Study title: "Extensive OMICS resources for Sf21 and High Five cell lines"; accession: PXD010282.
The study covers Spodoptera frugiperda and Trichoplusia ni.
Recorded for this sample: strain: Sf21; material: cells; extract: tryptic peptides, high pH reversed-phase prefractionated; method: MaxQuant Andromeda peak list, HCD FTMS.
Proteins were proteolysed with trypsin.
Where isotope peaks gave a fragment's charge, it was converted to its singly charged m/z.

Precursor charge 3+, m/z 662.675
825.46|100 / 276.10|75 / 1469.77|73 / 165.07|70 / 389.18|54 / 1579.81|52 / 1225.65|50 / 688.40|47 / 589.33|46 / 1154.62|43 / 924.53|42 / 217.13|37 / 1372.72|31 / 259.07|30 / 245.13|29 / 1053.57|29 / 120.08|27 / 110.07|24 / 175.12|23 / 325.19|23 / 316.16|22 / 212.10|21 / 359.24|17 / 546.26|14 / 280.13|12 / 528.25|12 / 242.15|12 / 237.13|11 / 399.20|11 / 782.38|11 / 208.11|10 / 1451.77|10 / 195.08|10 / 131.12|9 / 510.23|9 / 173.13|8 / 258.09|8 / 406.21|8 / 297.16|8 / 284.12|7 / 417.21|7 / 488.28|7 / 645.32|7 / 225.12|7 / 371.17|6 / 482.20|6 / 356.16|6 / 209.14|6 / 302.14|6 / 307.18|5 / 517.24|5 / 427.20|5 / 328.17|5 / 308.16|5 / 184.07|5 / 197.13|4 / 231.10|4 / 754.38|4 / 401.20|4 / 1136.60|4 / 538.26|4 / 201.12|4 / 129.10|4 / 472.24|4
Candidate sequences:
- M(ox)QLQPFATEVHVTEALR - almost certain
Intensity explained: 80% | Precursor neutral mass: 1985.003 Da | Order taken from the database: M1-Q2, A15-L16
Identified fragments: 110.07 (Imm-H); 120.08 (Imm-F); 173.13 (internal-VT-CO); 175.12 (y1); 201.12 (internal-VT); 209.14 (internal-VH-CO); 212.10 (b2-CH4SO); 217.13 (internal-PF-CO); 231.10 (internal-TE); 237.13 (internal-VH); 242.15 (internal-QL); 245.13 (internal-PF); 258.09 (b2-H2O); 259.07 (b2-NH3); 276.10 (b2); 316.16 (internal-PFA); 325.19 (b3-CH4SO); 359.24 (y3); 371.17 (b3-H2O); 389.18 (b3); 401.20 (internal-ATEV); 417.21 (internal-PFAT); 488.28 (y4); 517.24 (b4); 546.26 (internal-PFATE); 589.33 (y5); 645.32 (internal-PFATEV); 688.40 (y6); 825.46 (y7); 924.53 (y8); 1053.57 (y9); 1136.60 (y10-H2O); 1154.62 (y10); 1225.65 (y11); 1372.72 (y12); 1451.77 (y13-H2O); 1469.77 (y13); 1579.81 (y14-H2O)